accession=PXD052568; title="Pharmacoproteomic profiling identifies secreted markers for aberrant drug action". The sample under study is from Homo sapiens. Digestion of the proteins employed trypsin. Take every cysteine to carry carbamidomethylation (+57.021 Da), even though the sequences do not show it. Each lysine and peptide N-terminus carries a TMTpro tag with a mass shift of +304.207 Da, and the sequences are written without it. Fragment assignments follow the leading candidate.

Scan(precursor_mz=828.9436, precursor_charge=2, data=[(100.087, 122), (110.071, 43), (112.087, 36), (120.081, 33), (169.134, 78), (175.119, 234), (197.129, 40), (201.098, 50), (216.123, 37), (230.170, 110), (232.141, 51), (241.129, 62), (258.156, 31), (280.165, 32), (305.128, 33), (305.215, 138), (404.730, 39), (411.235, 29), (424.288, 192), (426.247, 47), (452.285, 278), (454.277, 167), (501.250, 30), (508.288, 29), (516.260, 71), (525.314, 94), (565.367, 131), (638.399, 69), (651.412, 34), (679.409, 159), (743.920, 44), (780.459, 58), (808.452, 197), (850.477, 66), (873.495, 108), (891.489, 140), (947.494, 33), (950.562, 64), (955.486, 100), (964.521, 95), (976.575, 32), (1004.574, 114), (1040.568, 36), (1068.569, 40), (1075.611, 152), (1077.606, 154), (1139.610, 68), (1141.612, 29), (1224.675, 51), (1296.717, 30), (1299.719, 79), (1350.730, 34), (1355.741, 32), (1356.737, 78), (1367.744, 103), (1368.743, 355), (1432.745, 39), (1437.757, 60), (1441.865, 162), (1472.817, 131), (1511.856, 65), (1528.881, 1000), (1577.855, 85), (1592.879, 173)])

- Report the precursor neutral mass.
  M = (m/z − 1.00728) × 2 = 1655.873 Da.

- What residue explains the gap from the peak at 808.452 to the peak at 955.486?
  It works out to 147.034, which fits methionine (M) with oxidation (residue mass 147.035).

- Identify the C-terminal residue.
  R, arginine.

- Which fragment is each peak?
  175.119 [y1] | 452.285 [b1] | 565.367 [b2] | 679.409 [b3] | 808.452 [b4] | 955.486 [b5] | 1068.569 [b6] | 1139.610 [b7] | 258.156 [y2-CH4SO] | 305.128 [y2-NH3] | 454.277 [y4-CH4SO] | 501.250 [y4-NH3] | 525.314 [y5-CH4SO] | 638.399 [y6-CH4SO] | 891.489 [b5-CH4SO] | 1004.574 [b6-CH4SO] | 1075.611 [b7-CH4SO] | 424.288 [a1] | 651.412 [a3] | 780.459 [a4] | 112.087 [R-NH3 immonium] | 120.081 [F immonium] | 305.215 [cleaved tag]

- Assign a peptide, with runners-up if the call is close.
  * FLNEM(+15.99)IAPVM(+15.99)R, probability 99%

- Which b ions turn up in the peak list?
  b1, b2, b3, b4, b5, b6 and b7.

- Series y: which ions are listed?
  y1.

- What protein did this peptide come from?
  Prenylcysteine oxidase 1 (PCYOX1, Q9UHG3), residues 212 to 222.

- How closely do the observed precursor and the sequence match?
  Error +1.6 ppm vs. calculated m/z 828.9423.